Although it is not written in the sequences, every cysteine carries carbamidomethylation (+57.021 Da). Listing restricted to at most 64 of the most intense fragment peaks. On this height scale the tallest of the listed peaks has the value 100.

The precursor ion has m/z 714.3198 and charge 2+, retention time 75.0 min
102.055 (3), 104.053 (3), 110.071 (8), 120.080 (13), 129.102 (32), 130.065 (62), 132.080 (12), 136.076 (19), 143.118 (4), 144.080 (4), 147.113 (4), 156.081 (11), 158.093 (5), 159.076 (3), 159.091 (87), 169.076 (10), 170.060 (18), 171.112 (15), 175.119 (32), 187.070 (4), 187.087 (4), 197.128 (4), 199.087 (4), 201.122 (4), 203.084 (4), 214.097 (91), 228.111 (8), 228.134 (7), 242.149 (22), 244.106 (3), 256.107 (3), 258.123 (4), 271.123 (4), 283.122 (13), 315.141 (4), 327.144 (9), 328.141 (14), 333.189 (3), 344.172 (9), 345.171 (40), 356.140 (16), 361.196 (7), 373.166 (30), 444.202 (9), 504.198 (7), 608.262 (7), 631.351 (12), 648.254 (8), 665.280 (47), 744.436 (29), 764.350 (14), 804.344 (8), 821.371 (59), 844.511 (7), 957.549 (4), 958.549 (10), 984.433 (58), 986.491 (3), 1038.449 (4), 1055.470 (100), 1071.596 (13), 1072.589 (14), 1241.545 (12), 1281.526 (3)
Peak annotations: 136.076 Y immonium, 158.093 y1-17, 159.091 W immonium, 175.119 y1, 258.123 int WA, 344.172 y2-17, 345.171 a2, 361.196 y2, 373.166 b2, 444.202 b3, 504.198 y3-17, 608.262 y4, 648.254 y5-17, 665.280 y5, 764.350 y6, 804.344 y7-17, 821.371 y7, 984.433 y8, 1038.449 y9-17, 1055.470 y9, 1241.545 y10
Assignment: WWAYGVGSCWR 99%
Calculated mass: 1426.6241 Da | Share of listed intensity explained: 52% | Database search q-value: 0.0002

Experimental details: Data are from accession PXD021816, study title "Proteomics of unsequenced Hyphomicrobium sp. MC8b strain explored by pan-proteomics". organism=Hyphomicrobium sp. MC8b. enzyme=trypsin. Recorded on Q Exactive HF.